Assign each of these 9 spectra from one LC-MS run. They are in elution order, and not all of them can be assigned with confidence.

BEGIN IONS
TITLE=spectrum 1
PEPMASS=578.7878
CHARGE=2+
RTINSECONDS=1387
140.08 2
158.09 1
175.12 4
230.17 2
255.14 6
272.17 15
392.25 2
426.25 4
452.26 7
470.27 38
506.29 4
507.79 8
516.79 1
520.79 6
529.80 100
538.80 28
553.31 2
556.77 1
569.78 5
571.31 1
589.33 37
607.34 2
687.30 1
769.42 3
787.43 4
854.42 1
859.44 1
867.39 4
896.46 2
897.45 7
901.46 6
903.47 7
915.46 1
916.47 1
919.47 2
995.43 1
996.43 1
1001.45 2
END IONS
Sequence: (tmtpro)-SNT(ph)PTPR (confident, 98%)
Modified residues: a TMTpro tag on the N-terminus and phosphorylation on T3 | Elemental formula: C39[13C]7H79N12[15N]2O18P | Explained intensity: 72% | Backbone bonds with an ion: 5 of 6 | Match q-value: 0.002
Peak labels:
precursor-H3PO4^2 529.80
y4 470.27
b3-H3PO4 589.33
y2 272.17
y4-H2O 452.26
y2-NH3 255.14
precursor-H2O^2 569.78
b2 506.29
b5-H3PO4 787.43
y1 175.12
b5-H2O 867.39
y5-H3PO4 553.31
b1 392.25
b3 687.30
y1-NH3 158.09

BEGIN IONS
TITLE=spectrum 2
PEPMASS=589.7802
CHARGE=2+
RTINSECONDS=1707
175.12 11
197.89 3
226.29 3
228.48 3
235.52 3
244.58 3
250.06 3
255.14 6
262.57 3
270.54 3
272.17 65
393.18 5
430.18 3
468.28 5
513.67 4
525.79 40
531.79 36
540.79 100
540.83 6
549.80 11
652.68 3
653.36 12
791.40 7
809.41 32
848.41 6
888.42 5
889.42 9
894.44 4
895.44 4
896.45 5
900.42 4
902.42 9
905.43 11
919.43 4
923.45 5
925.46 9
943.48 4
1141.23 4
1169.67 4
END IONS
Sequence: (tmtpro)-YGQSS(ph)PR (fairly confident, 90%)
Modified residues: a TMTpro tag on the N-terminus and phosphorylation on S5 | Elemental formula: C41[13C]7H77N12[15N]2O18P | Explained intensity: 50% | Backbone bonds with an ion: 4 of 6 | Species: Homo sapiens
Peak labels:
precursor-H3PO4^2 540.79
y2 272.17
b5-H3PO4 809.41
b3 653.36
y1 175.12
y2-NH3 255.14
b1 468.28

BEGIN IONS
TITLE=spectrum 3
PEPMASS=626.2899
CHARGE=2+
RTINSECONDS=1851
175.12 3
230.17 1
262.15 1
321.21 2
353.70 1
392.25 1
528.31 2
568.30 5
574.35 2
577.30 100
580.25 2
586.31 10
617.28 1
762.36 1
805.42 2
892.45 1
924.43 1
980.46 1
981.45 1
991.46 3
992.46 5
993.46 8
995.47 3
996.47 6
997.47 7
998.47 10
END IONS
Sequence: (tmtpro)-SLS(ph)C(cam)ASSR (fairly confident, 95%)
Modified residues: a TMTpro tag on the N-terminus, phosphorylation on S3 and carbamidomethylation on C4 | Elemental formula: C40[13C]7H84N13[15N]2O20PS | Explained intensity: 63% | Backbone bonds with an ion: 4 of 7 | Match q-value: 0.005 | Species: Homo sapiens
Peak labels:
precursor-H3PO4^2 577.30
y1 175.12
y5 580.25
b3-H3PO4 574.35
b5-H3PO4 805.42
precursor-H2O^2 617.28
b6-H3PO4 892.45
y2 262.15
b1 392.25
y7-H3PO4 762.36

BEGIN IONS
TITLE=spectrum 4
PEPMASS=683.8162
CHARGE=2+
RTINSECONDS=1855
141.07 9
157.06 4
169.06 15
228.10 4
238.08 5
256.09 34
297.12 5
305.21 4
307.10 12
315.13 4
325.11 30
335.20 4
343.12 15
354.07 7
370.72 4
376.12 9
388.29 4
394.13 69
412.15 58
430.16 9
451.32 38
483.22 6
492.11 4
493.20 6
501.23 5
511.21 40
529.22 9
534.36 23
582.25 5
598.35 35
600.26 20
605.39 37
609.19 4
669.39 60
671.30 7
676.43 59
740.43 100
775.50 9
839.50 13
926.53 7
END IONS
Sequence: (ac)-S(ph)GSSSVAAM(ox)K(tmtpro) (leaning, 65%); alternatively (ac)-SGS(ph)SSVAAM(ox)K(tmtpro) (doubtful, 30%)
Species: Homo sapiens
Peak labels for the first candidate:
y4 740.43
y3 669.39
y4-CH4SO 676.43
y1 451.32
y3-CH4SO 605.39
y2 598.35
b3-H3PO4 256.09
y2-CH4SO 534.36
b7-H3PO4 600.26
b4-H3PO4 343.12
b2-H3PO4 169.06
y5 839.50
b6-H3PO4 529.22
b5-H3PO4 430.16
y5-CH4SO 775.50
y6 926.53
b8-H3PO4 671.30
b3 354.07
intact tag 305.21
b6-H2O 609.19

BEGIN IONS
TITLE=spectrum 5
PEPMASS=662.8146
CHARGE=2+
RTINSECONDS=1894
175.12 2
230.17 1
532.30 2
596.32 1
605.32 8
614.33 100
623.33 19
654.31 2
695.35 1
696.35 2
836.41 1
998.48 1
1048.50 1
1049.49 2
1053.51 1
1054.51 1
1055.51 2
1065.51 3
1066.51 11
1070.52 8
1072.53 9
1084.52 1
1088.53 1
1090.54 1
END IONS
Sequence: (tmtpro)-S(ph)ASFSQGTR (tentative, 55%); alternatively (tmtpro)-SAS(ph)FSQGTR (doubtful, 35%)
Species: Homo sapiens
Peak labels for the first candidate:
y1 175.12
precursor-NH3^2 654.31
b3-H3PO4 532.30
y6 695.35

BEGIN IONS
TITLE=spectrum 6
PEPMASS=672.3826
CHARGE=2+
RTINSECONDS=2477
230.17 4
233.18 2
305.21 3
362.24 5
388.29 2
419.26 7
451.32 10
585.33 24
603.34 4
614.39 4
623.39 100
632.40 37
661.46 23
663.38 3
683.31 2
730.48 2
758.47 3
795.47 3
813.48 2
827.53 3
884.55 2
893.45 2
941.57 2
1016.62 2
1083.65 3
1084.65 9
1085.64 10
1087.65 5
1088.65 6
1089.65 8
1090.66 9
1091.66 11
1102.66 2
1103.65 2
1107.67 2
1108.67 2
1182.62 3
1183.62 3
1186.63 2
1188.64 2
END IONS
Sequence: (tmtpro)-GGPS(ph)PLK(tmtpro) (confident, 99%)
Modified residues: a TMTpro tag on the N-terminus, phosphorylation on S4 and a TMTpro tag on K7 | Elemental formula: C45[13C]14H101N10[15N]4O18P | Explained intensity: 57% | Backbone bonds with an ion: 4 of 6 | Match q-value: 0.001
Peak labels:
precursor-H3PO4^2 623.39
b4-H3PO4 585.33
y3 661.46
y1 451.32
b2 419.26
b1 362.24
precursor-H2O^2 663.38
intact tag 305.21
b6-H3PO4 795.47
y5-H3PO4 827.53
b4 683.31
b6 893.45
y4-H3PO4 730.48
y6-H3PO4 884.55

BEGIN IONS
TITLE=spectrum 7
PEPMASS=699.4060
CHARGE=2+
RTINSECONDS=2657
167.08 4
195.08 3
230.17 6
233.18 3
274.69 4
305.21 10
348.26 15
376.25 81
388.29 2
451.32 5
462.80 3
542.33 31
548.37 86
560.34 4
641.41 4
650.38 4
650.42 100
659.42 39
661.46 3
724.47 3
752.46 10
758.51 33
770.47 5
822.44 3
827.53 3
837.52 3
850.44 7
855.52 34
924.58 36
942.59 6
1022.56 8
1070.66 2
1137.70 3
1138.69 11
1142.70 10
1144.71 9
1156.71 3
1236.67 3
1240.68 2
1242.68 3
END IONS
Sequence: (tmtpro)-APS(ph)PLPK(tmtpro) (confident, 99%)
Modified residues: a TMTpro tag on the N-terminus, phosphorylation on S3 and a TMTpro tag on K7 | Elemental formula: C49[13C]14H107N10[15N]4O18P | Explained intensity: 72% | Backbone bonds with an ion: 5 of 6 | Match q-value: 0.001 | Species: Homo sapiens
Peak labels:
precursor-H3PO4^2 650.42
y2 548.37
b1 376.25
y6-H3PO4 924.58
y4 758.51
b3-H3PO4 542.33
a1 348.26
b5-H3PO4 752.46
intact tag 305.21
y6 1022.56
b5 850.44
y1 451.32
y6-H3PO4^2 462.80
a5 822.44
y3 661.46
y5-H3PO4 827.53

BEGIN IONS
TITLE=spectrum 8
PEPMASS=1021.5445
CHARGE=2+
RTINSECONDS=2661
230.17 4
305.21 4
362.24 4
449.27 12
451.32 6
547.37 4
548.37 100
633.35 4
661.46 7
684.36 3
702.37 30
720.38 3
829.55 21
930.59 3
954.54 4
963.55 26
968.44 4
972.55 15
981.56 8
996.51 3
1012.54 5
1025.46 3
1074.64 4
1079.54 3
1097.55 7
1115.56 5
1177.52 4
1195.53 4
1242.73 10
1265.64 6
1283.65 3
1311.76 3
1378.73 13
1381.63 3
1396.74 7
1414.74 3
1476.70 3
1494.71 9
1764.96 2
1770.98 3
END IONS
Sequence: (tmtpro)-GSPSS(ph)PAGSTPAIPK(tmtpro) (confident, 99%)
Modified residues: a TMTpro tag on the N-terminus, phosphorylation on S5 and a TMTpro tag on K15 | Elemental formula: C74[13C]14H147N18[15N]4O30P | Explained intensity: 74% | Backbone bonds with an ion: 11 of 14 | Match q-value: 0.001 | Species: Homo sapiens
Peak labels:
y2 548.37
b5-H3PO4 702.37
y5 829.55
precursor-H3PO4^2 972.55
b2 449.27
y10 1242.73
b13 1494.71
b13-H3PO4 1396.74
y3 661.46
y1 451.32
b10-H3PO4 1115.56
precursor-H2O^2 1012.54
b1 362.24
b10-H2O 1195.53
b4 633.35
b7 968.44
y8 1074.64
intact tag 305.21
b12-H3PO4 1283.65
b12 1381.63
y6 930.59
b13-H2O 1476.70
y11-H3PO4 1311.76
b8 1025.46

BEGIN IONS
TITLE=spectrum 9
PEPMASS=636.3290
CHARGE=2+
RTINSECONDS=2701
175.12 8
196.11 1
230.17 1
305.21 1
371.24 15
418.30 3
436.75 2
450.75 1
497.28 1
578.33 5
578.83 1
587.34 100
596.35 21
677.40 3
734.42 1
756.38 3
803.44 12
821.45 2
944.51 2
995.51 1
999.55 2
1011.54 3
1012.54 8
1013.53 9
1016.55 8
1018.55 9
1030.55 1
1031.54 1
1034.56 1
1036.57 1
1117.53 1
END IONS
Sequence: (tmtpro)-LC(cam)VGS(ph)PVR (confident, 99%)
Modified residues: a TMTpro tag on the N-terminus, carbamidomethylation on C2 and phosphorylation on S5 | Elemental formula: C45[13C]7H92N13[15N]2O17PS | Explained intensity: 76% | Backbone bonds with an ion: 6 of 7 | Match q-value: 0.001 | Species: Homo sapiens
Peak labels:
precursor-H3PO4^2 587.34
y6-H3PO4 596.35
y3 371.24
b5-H3PO4 803.44
y1 175.12
b2 578.33
b1 418.30
b3 677.40
y7-H3PO4 756.38
b7-H3PO4 999.55
b4 734.42
intact tag 305.21
y5-H3PO4 497.28

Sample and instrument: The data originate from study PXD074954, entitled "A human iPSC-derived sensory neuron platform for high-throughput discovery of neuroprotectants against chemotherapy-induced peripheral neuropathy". Organism(s): Homo sapiens. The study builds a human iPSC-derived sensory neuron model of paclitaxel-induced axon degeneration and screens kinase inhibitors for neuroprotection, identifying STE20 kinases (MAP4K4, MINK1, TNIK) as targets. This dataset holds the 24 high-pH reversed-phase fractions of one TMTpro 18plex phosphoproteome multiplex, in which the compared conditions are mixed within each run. Experimental condition: run type: fraction series; extract: Fe-NTA phosphopeptide enrichment; fraction: 24. The proteins had been digested by trypsin. Fragmentation was carried out by HCD, with Orbitrap Ascend as the instrument.